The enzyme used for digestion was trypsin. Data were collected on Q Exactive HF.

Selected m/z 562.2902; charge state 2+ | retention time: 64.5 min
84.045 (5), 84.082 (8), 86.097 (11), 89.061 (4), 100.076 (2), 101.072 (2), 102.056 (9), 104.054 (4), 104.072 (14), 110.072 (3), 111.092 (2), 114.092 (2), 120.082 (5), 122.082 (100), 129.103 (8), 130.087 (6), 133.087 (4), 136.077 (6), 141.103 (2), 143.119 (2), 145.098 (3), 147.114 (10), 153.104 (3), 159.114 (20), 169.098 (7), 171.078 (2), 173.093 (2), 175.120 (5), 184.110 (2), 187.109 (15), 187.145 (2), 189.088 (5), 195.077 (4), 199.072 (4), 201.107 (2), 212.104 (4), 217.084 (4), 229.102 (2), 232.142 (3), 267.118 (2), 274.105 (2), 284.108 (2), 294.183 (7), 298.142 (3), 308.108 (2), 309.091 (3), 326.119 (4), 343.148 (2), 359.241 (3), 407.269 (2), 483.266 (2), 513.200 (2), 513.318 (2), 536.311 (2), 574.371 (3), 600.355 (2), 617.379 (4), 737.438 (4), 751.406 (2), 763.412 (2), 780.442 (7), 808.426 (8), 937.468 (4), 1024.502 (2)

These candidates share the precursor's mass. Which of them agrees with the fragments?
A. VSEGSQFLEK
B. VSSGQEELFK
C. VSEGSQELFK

Final answer: C, VSEGSQELFK. b and y ions matched: 7 for A, 7 for B and 9 for C.

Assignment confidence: 0.99
Annotation:
mz,ion
84.045,immonium E-H2O
84.082,immonium K-NH3
86.097,immonium L/I
101.072,immonium Q
102.056,immonium E
120.082,immonium F
129.103,y1-H2O
130.087,y1-NH3
147.114,y1
159.114,a2
169.098,b2-H2O
187.109,b2
274.105,internal-SEG
294.183,y2
298.142,b3-H2O
407.269,y3
536.311,y4
751.406,y6
808.426,y7
937.468,y8
1024.502,y9